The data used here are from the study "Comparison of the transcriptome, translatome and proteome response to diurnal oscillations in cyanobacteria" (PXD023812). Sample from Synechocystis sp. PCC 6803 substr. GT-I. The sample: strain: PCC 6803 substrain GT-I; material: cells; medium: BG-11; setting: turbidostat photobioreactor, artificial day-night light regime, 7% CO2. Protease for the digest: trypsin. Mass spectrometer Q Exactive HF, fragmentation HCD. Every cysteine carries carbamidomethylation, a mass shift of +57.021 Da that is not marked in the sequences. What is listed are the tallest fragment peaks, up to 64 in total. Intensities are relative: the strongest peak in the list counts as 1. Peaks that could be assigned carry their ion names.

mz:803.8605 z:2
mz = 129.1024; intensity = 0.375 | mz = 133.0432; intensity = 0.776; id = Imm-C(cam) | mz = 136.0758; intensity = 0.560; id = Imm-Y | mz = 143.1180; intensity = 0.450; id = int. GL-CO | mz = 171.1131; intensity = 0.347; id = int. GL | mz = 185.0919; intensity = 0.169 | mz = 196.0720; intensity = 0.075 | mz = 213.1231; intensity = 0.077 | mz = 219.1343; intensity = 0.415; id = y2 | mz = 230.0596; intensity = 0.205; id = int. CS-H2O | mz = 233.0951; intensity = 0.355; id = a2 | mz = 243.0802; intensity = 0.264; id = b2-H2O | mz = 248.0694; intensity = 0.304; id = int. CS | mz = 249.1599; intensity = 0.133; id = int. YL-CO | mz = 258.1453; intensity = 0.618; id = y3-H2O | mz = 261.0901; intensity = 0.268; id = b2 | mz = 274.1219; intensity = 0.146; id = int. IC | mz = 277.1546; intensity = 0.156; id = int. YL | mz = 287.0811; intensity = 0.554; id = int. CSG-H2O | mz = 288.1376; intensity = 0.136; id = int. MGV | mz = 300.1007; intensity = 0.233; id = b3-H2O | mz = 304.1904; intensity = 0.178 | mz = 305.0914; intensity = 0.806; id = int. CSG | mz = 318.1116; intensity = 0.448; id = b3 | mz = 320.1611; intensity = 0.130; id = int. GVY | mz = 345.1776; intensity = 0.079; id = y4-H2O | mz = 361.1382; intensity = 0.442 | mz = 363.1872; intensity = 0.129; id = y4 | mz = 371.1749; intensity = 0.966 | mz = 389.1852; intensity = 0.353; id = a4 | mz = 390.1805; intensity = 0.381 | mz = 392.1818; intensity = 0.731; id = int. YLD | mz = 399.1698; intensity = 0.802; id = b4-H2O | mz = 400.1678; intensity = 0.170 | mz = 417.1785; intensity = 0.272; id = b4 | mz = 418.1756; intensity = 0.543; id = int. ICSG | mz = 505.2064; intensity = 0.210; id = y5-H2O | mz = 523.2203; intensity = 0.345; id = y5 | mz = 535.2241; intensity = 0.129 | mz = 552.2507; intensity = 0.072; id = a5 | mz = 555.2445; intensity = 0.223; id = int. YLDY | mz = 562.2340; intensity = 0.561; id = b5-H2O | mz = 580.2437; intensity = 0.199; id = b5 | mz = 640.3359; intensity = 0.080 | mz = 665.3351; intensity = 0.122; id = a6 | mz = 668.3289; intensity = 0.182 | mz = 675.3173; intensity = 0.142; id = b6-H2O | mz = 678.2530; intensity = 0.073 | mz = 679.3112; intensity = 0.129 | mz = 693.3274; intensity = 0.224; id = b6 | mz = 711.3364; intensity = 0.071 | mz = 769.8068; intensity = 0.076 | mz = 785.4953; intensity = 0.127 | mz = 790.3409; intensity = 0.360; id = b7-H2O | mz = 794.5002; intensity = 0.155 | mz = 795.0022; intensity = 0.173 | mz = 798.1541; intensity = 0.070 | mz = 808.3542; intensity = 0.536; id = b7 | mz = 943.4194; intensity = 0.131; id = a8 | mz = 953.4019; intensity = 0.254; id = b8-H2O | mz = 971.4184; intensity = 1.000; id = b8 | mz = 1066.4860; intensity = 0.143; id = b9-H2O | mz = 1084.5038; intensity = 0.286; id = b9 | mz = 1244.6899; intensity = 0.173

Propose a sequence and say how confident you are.
EMGVYLDYICSGLS
Assignment confidence: 0.99
Lower-ranked matches: none found